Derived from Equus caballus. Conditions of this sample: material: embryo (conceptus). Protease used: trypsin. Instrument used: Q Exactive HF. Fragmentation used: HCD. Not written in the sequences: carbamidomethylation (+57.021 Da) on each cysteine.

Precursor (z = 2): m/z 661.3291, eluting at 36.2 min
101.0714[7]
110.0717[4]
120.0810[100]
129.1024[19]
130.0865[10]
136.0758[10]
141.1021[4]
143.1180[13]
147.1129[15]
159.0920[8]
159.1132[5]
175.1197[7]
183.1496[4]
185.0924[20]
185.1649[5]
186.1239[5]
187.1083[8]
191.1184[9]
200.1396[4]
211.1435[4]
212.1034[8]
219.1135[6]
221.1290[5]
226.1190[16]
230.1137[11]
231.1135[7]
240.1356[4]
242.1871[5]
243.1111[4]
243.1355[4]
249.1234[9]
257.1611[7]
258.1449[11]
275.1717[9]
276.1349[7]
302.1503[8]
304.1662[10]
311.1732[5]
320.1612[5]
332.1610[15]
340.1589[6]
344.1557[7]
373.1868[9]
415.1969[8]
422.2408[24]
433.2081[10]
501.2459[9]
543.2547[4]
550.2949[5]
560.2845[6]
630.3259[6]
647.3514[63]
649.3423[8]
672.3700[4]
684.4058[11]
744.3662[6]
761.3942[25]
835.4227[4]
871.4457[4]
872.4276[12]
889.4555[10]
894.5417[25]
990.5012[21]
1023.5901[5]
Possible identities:
1. [Acetyl]-AAFTQNPQFQK: near certain
Modified residues: acetylation on the N-terminus
Elemental formula: C60H88N16O18
Intensity explained: 78%
Bonds covered: 9 of 10
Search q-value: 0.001
Source protein: Glucose-6-phosphate isomerase (GPI, A0A9L0SXU9)
Species: Equus caballus
Measured neutral mass: 1320.644 Da
Order not fixed by the main ion series: A1-A2
Explained peaks: 147.11 (y1), 275.17 (y2), 422.24 (y3), 550.29 (y4), 647.35 (y5), 761.39 (y6), 889.46 (y7), 990.50 (y8), 185.09 (b2), 332.16 (b3), 433.21 (b4), 129.10 (y1-H2O), 130.09 (y1-NH3), 257.16 (y2-H2O), 258.14 (y2-NH3), 630.33 (y5-NH3), 744.37 (y6-NH3), 872.43 (y7-NH3), 560.28 (y9-H2O^2+), 415.20 (b4-H2O), 543.25 (b5-H2O), 304.17 (a3), 191.12 (internal AF-CO), 212.10 (internal NP), 219.11 (internal AF), 221.13 (internal FT-CO), 226.12 (internal PQ), 230.11 (internal TQ), 231.11 (internal FT-H2O), 243.11 (internal QN), 249.12 (internal FT), 276.13 (internal QF), 302.15 (internal AFT-H2O), 320.16 (internal AFT), 340.16 (internal QNP), 344.16 (internal TQN), 373.19 (internal PQF), 501.25 (internal PQFQ), 101.07 (imm(Q)), 120.08 (imm(F))